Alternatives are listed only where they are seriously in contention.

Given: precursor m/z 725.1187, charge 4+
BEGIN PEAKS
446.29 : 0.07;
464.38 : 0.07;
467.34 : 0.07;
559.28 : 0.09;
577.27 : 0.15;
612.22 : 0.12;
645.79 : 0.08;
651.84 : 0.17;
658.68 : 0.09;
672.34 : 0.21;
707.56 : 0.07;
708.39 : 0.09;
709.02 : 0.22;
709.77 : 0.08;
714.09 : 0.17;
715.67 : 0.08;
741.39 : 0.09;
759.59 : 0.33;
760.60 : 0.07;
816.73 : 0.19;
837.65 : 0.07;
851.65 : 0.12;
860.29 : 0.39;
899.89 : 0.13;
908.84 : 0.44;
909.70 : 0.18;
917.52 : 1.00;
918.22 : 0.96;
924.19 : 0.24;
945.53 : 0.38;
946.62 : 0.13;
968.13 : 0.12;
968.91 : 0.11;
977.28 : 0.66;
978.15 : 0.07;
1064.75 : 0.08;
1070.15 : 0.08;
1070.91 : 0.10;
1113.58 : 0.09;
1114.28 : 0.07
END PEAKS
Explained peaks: y9 (908.84), y17^2+ or b16^2+ (860.29), y9 iso1 (909.70), b8 (851.65), b10 (1064.75), y8 (837.65)
First choice: TIFTSADDGRDVNINVLGTANSTTSSIK [60%]

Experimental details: The material is from Saccharomyces cerevisiae. The proteins had been digested by trypsin. Acquisition instrument: LTQ Orbitrap. Fragment m/z values are accurate only to about 0.5.